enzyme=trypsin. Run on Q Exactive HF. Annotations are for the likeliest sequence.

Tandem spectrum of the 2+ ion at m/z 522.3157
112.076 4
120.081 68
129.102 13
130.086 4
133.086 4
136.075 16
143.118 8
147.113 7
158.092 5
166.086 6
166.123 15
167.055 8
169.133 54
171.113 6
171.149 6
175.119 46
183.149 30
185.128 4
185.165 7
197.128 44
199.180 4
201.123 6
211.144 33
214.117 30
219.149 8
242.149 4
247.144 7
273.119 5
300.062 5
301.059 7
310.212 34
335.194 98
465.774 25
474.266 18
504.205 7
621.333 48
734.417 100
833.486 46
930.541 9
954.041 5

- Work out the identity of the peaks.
  120.081 F immonium | 158.092 y1-NH3 | 169.133 PV-CO internal | 175.119 y1 | 183.149 a2 | 185.128 AI internal | 197.128 PV internal | 211.144 b2 | 273.119 y2-NH3 | 310.212 b3 | 465.774 y8^2 | 474.266 y4 | 621.333 y5 | 734.417 y6 | 833.486 y7 | 930.541 y8

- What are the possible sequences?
  LPVLFAIDR [99%]

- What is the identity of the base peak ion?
  The ion y6 gives the peak at m/z 734.417; it corresponds to the last 6 residues (LFAIDR), charge 1+.